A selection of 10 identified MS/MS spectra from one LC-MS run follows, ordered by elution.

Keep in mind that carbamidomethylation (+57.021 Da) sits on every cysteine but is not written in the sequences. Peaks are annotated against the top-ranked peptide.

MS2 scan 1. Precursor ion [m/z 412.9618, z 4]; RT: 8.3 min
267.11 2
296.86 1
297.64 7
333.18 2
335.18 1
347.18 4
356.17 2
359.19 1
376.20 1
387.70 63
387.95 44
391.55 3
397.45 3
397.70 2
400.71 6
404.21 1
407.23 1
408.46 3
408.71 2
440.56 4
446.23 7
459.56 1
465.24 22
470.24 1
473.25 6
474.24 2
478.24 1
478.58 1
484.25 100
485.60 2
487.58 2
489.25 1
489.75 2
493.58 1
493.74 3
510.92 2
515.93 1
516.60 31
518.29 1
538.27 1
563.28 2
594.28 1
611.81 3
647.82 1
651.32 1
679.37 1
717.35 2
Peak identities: 376.20 (y4), 473.25 (y5), 400.71 (y9²⁺), 493.74 (y11²⁺), 446.23 (y14³⁺), 465.24 (y15³⁺), 484.25 (y16³⁺), 516.60 (y17³⁺), 387.70 (y17⁴⁺), 335.18 (y7-NH3²⁺), 563.28 (y12-NH3²⁺), 611.81 (y13-NH3²⁺), 717.35 (y16-NH3²⁺), 489.25 (b6-H2O), 408.46 (parent-H2O⁴⁺), 408.71 (parent-NH3⁴⁺), 387.95 (y17⁴⁺ isotope)
Putative peptide: TPGGPPRGEGGGRPSGGR (confidence 0.90)
PTMs: none; Matched intensity: 84%; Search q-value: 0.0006; Source protein: DUF2058 family protein (MXAN_1417, Q1DCE9)

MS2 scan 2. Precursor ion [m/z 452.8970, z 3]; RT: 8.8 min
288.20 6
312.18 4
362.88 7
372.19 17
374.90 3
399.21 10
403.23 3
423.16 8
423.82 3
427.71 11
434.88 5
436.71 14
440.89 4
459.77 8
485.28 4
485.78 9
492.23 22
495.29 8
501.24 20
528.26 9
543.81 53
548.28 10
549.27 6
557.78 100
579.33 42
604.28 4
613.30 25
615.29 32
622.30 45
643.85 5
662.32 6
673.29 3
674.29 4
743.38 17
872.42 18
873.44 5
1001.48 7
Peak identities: 312.18 (y2), 399.21 (y3), 528.26 (y4), 615.29 (y5), 743.38 (y6), 372.19 (y6²⁺), 872.42 (y7), 436.71 (y7²⁺), 1001.48 (y8), 501.24 (y8²⁺), 557.78 (y9²⁺), 622.30 (y10²⁺), 427.71 (y7-H2O²⁺), 492.23 (y8-H2O²⁺), 549.27 (y9-NH3²⁺), 613.30 (y10-H2O²⁺)
Putative peptide: LELEEKSESHR (confidence 0.99)
PTMs: none; Matched intensity: 64%; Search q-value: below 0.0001; Source protein: Energy-dependent translational throttle protein EttA (mac1, Q1DEU5)

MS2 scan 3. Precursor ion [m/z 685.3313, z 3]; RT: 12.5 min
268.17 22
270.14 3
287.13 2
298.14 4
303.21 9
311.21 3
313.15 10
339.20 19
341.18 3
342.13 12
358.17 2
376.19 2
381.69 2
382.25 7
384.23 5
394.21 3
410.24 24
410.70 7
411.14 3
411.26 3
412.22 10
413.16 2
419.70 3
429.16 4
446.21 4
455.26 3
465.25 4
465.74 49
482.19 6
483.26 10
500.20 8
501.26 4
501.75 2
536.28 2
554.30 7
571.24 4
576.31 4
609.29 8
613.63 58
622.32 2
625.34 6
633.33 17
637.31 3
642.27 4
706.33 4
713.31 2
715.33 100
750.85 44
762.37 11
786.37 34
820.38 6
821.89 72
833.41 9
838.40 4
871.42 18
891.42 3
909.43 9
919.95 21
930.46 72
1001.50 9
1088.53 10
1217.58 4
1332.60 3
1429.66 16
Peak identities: 303.21 (y2), 576.31 (y5), 633.33 (y6), 762.37 (y7), 381.69 (y7²⁺), 833.41 (y8), 930.46 (y9), 465.74 (y9²⁺), 1001.50 (y10), 1088.53 (y11), 1217.58 (y12), 609.29 (y12²⁺), 1332.60 (y13), 1429.66 (y14), 715.33 (y14²⁺), 750.85 (y15²⁺), 786.37 (y16²⁺), 821.89 (y17²⁺), 871.42 (y18²⁺), 919.95 (y19²⁺), 613.63 (y19³⁺), 637.31 (y20³⁺), 313.15 (b4), 412.22 (b5), 483.26 (b6), 554.30 (b7), 625.34 (b8), 706.33 (y14-H2O²⁺), 394.21 (b5-H2O), 465.25 (b6-H2O), 536.28 (b7-H2O), 268.17 (internal-APV), 298.14 (internal-PAE), 339.20 (internal-APVA), 342.13 (internal-PDE), 410.24 (internal-PVAAA), 413.16 (internal-APDE), 500.20 (internal-PDESA)
Putative peptide: SGAPVAAAPDESAPAEGGSEKR (confidence 0.99)
PTMs: none; Matched intensity: 88%; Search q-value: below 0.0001; Source protein: Protein RecA (recA, Q1DCH8)

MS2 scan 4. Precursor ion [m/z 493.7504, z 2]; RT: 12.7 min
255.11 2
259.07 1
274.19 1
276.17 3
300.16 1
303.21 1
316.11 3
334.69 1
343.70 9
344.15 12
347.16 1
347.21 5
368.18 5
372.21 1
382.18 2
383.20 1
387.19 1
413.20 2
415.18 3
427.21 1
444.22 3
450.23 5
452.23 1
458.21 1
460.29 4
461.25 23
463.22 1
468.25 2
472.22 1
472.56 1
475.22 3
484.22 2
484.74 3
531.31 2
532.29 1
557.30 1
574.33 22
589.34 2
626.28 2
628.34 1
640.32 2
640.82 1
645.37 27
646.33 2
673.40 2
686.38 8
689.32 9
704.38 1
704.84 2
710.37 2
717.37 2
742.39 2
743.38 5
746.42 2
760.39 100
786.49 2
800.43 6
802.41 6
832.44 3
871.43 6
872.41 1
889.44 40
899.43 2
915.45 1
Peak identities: 274.19 (y2), 460.29 (y4), 686.38 (y6), 343.70 (y6²⁺), 372.21 (y7²⁺), 800.43 (y8), 915.45 (y9), 334.69 (y6-H2O²⁺)
Putative peptide: ADGGPESVVR (confidence 0.90)
PTMs: none; Matched intensity: 9%; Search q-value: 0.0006; Source protein: FHA domain protein (MXAN_3201, Q1D7H1)
Likely also present: AEDRPGHADAVWR, 3+, precursor 493.91. Ions: 316.11 (b3), 472.22 (b4), 531.31 (y4), 646.33 (y5), 717.37 (y6)

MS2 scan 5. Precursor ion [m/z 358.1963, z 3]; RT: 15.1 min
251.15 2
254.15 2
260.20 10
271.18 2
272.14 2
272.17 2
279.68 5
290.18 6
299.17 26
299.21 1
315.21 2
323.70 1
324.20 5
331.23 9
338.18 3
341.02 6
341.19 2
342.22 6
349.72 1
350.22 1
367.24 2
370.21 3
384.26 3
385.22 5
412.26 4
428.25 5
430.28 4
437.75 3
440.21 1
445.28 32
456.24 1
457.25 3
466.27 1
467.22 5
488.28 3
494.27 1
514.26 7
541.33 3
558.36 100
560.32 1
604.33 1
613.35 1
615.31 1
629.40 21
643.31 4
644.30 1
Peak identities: 430.28 (y4), 272.14 (b2), 385.22 (b3), 514.26 (b4), 643.31 (b5), 342.22 (y3-NH3), 615.31 (a5)
Putative peptide: RDIEEALAR (confidence 0.90)
PTMs: none; Matched intensity: 10%; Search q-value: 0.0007; Source protein: Acetyltransferase component of pyruvate dehydrogenase complex (pdhC, Q1D8Y6)

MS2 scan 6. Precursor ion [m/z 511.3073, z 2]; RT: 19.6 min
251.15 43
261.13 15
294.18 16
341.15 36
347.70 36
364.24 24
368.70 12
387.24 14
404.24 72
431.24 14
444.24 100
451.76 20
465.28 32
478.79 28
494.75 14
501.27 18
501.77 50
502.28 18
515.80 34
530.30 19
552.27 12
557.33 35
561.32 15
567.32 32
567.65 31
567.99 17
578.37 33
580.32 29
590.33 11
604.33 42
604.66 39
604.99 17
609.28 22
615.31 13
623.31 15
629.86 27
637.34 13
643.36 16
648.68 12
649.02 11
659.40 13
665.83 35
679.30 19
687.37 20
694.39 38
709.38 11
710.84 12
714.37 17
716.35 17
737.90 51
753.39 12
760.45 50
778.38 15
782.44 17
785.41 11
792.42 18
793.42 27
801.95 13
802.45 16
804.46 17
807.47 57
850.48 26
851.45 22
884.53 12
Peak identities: 444.24 (y4), 557.33 (y5), 694.39 (y6), 347.70 (y6²⁺), 807.47 (y7), 404.24 (y7²⁺), 465.28 (b4), 578.37 (b5), 804.46 (b7), 364.24 (internal-ILH)
Putative peptide: TILHIPEAK (confidence 0.98)
PTMs: none; Matched intensity: 28%; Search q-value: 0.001; Source protein: non-specific serine/threonine protein kinase (MXAN_2596, Q1D958)

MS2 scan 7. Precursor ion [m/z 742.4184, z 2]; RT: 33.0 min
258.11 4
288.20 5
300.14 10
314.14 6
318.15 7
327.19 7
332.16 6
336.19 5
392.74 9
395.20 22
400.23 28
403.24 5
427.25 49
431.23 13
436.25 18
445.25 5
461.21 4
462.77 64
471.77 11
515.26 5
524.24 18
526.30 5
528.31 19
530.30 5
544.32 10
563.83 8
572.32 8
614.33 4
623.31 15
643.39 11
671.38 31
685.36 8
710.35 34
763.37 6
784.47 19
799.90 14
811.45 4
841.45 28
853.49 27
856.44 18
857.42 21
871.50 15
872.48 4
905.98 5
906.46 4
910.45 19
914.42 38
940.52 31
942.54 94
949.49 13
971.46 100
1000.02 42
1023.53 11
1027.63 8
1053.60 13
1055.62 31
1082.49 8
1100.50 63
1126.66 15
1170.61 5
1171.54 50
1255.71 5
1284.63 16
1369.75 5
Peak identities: 400.23 (y3), 515.26 (y4), 614.33 (y5), 685.36 (y6), 841.45 (y8), 940.52 (y9), 1053.60 (y10), 318.15 (b3), 431.23 (b4), 544.32 (b5), 643.39 (b6), 300.14 (b3-H2O), 526.30 (b5-H2O), 403.24 (a4)
Putative peptide: VSMLIVVGAVDPQR (confidence 0.90)
PTMs: none; Matched intensity: 15%; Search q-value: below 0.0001; Source protein: Peptidase, M16 (Pitrilysin) family (MXAN_3713, Q1D624)
Likely also present: RVQTSVLSALAEGGFSVEGYR, 3+, precursor 742.72. Ions: 395.20 (y3), 524.24 (y4), 572.32 (b5), 623.31 (y5), 671.38 (b6), 710.35 (y6), 784.47 (b7), 857.42 (y7), 871.50 (b8), 942.54 (b9), 971.46 (y9), 1055.62 (b10), 1100.50 (y10), 1126.66 (b11), 1171.54 (y11), 1255.71 (b12), 1369.75 (b14)

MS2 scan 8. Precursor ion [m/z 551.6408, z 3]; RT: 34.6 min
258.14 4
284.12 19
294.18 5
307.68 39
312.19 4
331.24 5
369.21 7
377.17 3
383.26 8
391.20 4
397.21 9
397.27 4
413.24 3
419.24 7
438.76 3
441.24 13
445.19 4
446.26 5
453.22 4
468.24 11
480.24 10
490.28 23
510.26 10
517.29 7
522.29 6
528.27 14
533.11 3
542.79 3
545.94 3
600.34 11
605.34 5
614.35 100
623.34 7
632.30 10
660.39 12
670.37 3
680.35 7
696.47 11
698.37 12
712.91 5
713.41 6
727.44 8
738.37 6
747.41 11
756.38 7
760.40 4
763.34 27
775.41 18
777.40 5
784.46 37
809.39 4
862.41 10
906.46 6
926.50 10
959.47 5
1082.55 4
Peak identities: 331.24 (y3), 446.26 (y4), 517.29 (y5), 614.35 (y6), 307.68 (y6²⁺), 727.44 (y7), 784.46 (y8), 712.91 (y14²⁺), 756.38 (b7), 926.50 (b9), 605.34 (y12-NH3²⁺), 522.29 (b5-H2O), 738.37 (b7-H2O), 258.14 (internal-SLG), 284.12 (internal-PAD), 294.18 (internal-PTL-H2O), 312.19 (internal-PTL), 397.21 (internal-LPAD), 441.24 (internal-PTLE), 468.24 (internal-PADIA), 528.27 (internal-PTLES), 713.41 (y14²⁺ isotope)
Putative peptide: EVPTLESLGLPADIAK (confidence 0.99)
PTMs: none; Matched intensity: 55%; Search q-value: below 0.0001; Source protein: Twitching motility protein (MXAN_6705, Q1CXQ1)
Likely also present: LLKDLLPVMDNLDR, 3+, precursor 552.31. Ions: 632.30 (y5), 696.47 (b6), 763.34 (y6), 862.41 (y7)

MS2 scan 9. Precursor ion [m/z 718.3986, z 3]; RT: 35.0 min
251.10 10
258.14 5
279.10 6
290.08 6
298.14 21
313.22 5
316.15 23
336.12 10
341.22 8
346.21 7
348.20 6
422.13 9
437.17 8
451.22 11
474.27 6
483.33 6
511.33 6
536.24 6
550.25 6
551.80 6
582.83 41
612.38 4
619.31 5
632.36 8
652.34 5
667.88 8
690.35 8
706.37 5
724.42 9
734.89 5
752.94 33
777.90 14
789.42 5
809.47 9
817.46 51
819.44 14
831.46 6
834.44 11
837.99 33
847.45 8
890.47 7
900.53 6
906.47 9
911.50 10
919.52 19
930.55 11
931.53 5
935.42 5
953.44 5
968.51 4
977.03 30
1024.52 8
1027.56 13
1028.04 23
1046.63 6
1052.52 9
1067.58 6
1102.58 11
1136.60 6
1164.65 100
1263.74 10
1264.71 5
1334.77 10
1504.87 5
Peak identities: 346.21 (y3), 474.27 (y4), 817.46 (y7), 930.55 (y8), 1067.58 (y9), 1164.65 (y10), 582.83 (y10²⁺), 1263.74 (y11), 632.36 (y11²⁺), 1334.77 (y12), 667.88 (y12²⁺), 724.42 (y13²⁺), 1504.87 (y14), 752.94 (y14²⁺), 809.47 (y15²⁺), 837.99 (y16²⁺), 919.52 (y17²⁺), 977.03 (y18²⁺), 1027.56 (y19²⁺), 316.15 (b3), 536.24 (b5), 890.47 (b9), 258.14 (y2-NH3), 968.51 (y18-NH3²⁺), 298.14 (b3-H2O), 831.46 (b16-H2O²⁺), 251.10 (internal-DY-CO), 279.10 (internal-DY), 336.12 (internal-DYG), 341.22 (internal-GLGL), 348.20 (internal-PHL), 437.17 (internal-TDYG)
Putative peptide: VTDYGLGLAVPHLPFVQAQK (confidence 0.99)
PTMs: none; Matched intensity: 68%; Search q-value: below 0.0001; Source protein: Protein kinase domain protein (MXAN_2077, Q1DAL7)

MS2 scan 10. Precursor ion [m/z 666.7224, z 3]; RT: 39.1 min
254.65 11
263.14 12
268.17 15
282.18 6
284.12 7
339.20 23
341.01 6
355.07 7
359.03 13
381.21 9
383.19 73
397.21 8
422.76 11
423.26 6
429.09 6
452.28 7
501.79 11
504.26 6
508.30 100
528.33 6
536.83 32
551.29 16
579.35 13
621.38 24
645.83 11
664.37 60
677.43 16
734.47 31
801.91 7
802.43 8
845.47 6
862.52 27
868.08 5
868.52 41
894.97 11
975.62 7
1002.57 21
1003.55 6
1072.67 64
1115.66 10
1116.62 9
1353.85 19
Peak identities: 508.30 (y4), 254.65 (y4²⁺), 621.38 (y5), 734.47 (y6), 862.52 (y7), 975.62 (y8), 1072.67 (y9), 536.83 (y9²⁺), 1353.85 (y12), 677.43 (y12²⁺), 868.52 (y16²⁺), 579.35 (y16³⁺), 263.14 (b2), 423.26 (y7-NH3²⁺), 528.33 (y9-NH3²⁺), 268.17 (internal-PGL), 282.18 (internal-PAL), 284.12 (internal-DPA), 339.20 (internal-PLQ), 383.19 (internal-PGLD), 397.21 (internal-LDPA), 452.28 (internal-LPLQ), 551.29 (internal-PGLDPA)
Putative peptide: VYPGLDPALPLQLLPHVR (confidence 0.90)
PTMs: none; Matched intensity: 72%; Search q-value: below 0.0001; Source protein: asparaginase (ansA, Q1D1X2)

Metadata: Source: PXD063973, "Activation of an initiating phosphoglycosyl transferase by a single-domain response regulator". In terms of species, the sample is from Myxococcus xanthus DK 1622. The sample: strain: DK1622 background; material: cells. Protein cleavage by trypsin. MS2 spectra: HCD, acquired on Orbitrap Exploris 480.